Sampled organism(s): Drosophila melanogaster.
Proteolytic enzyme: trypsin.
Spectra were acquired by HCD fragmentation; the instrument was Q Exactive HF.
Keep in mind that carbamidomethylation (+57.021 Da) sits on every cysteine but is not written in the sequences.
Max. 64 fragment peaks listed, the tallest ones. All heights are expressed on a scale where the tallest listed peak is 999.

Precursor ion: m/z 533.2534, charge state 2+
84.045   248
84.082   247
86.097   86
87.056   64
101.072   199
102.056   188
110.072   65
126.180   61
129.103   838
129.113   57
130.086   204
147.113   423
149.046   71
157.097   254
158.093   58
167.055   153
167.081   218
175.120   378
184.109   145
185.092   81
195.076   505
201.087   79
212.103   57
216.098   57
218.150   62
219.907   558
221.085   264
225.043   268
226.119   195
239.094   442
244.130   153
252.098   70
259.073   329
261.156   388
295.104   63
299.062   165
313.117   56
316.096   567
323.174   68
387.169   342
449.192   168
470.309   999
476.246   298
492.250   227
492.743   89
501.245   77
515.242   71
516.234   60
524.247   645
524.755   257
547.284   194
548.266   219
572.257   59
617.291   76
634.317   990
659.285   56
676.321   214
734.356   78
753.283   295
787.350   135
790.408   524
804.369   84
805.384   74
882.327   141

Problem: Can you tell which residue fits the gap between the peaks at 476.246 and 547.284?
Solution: Delta = 71.038; match: alanine (A) (residue mass 71.037).

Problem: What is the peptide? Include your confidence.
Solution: QM(ox)GVSASQNK
Probability correct: 99%
Other candidates: none close

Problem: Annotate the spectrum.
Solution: 84.05 is Q-17 immonium; 84.08 is K-17 immonium; 87.06 is N immonium; 101.07 is a1; 129.10 is y1-18; 130.09 is y1-17; 147.11 is y1; 212.10 is b2-64; 244.13 is y2-17; 259.07 is b2-17; 261.16 is y2; 316.10 is b3-17; 476.25 is y4; 524.25 is precursor-18^2+; 547.28 is y5; 617.29 is y6-17; 634.32 is y6; 659.29 is b7-18; 790.41 is y8

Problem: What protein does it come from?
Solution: Neuroglian (Nrg, P20241), residues 234 to 243 (shared; other genes: 1).

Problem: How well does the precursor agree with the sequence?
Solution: The calculated value is m/z 533.2533, and the resulting error is +0.2 ppm.

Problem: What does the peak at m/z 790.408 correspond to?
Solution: Peak at m/z 790.408, assigned y8: the last 8 residues (GVSASQNK), charge 1+.

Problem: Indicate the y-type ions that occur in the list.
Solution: y1, y2, y4, y5, y6 and y8.